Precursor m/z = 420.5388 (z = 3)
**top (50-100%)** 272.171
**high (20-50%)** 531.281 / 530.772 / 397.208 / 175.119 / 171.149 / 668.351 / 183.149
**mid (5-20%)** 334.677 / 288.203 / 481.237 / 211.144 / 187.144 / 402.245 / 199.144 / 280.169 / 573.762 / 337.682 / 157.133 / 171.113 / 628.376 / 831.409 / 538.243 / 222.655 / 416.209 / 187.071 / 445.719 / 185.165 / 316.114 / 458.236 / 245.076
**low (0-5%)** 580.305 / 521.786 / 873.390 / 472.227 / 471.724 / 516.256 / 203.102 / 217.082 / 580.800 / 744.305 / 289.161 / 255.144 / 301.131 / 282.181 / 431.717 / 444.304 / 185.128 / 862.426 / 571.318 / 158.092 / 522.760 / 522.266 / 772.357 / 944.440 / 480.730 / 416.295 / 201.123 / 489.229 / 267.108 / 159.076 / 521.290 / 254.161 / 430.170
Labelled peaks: 175.119: y1+ +R | 289.161: y2+ +N | 402.245: y3+ +I | 668.351: y5+ +HE | 334.677: y5++ | 831.409: y6+ +Y | 416.209: y6++ | 480.730: y7++ +E | 538.243: y8++ +D | 573.762: y9++ +A | 185.128: b2+ +LA | 158.092: y1-NH3+ | 471.724: y7-H2O++ | 157.133: a2+ | 316.114: internal ADE | 430.170: internal EYH | 472.227: y7-H2O++ iso1
What it could be: {"LADEYHEINR": 0.99}
Modifications: none | Calculated monoisotopic mass: 1258.5942 Da | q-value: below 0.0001 | Observed mass: 1258.595 Da

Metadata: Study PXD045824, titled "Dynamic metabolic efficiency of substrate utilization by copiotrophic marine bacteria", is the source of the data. Species in the dataset: Alteromonas macleodii and Ruegeria pomeroyi DSS-3. Cleavage enzyme: trypsin. Which instrument? Orbitrap Fusion.